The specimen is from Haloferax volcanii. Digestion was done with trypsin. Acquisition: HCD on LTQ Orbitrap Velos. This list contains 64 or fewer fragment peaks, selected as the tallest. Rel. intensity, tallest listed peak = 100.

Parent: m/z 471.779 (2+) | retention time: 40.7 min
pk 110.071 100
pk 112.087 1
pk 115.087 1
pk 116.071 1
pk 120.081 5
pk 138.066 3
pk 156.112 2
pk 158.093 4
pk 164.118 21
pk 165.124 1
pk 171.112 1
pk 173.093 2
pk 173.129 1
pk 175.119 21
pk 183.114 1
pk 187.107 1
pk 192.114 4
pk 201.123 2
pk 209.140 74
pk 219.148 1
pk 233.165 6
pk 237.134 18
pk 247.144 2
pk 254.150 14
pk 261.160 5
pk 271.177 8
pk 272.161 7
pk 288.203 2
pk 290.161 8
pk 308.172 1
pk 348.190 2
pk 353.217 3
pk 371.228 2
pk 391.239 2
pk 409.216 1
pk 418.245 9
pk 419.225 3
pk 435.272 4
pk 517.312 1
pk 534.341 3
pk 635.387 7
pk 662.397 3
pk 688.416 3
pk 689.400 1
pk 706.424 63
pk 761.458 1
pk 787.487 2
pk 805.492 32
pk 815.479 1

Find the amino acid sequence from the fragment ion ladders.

The precursor at m/z 471.779, charge 2+, has a neutral mass of 941.543 Da.

y ladder, starting at 19.018 for water plus a proton, read from the C-terminus:
y1 175.119: +156.101 = R
y2 288.203: +113.084 = L/I
y3 435.272: +147.069 = F
y4 534.341: +99.069 = V
y5 635.387: +101.046 = T
y6 706.424: +71.037 = A
y7 805.492: +99.068 = V
Intact peptide (MH+) less the final y ion: 137.06 = H

b series, N-terminal end first, starting from the mass of a proton (1.007):
b2 237.134: +236.127 = possibly H + V (order not shown)
b3 308.172: +71.038 = A
b4 409.216: +101.044 = T

The matching sequence is HVATVFLR, which has a calculated mass of 941.545 Da. Telling L from I takes more than these masses.

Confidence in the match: 99%
Peak identities:
mz,ion
110.07,H immonium
209.14,a2
706.42,y6
805.49,y7
175.12,y1
237.13,b2
254.15,internal-VAT-H2O
418.25,y3-NH3
271.18,y2-NH3
290.16,b3-H2O
272.16,internal-VAT
635.39,y5
233.17,internal-FL-CO
120.08,F immonium
261.16,internal-FL
435.27,y3
158.09,y1-NH3
419.23,internal-ATVF
534.34,y4
688.42,y6-H2O
288.20,y2
348.19,internal-TVF
201.12,internal-TV
173.09,internal-AT
371.23,internal-VATV
247.14,internal-VF
787.49,y7-H2O
689.40,y6-NH3
171.11,internal-VA
517.31,y4-NH3
409.22,b4
173.13,internal-TV-CO
112.09,R-NH3 immonium
219.15,internal-VF-CO
308.17,b3
183.11,internal-TV-H2O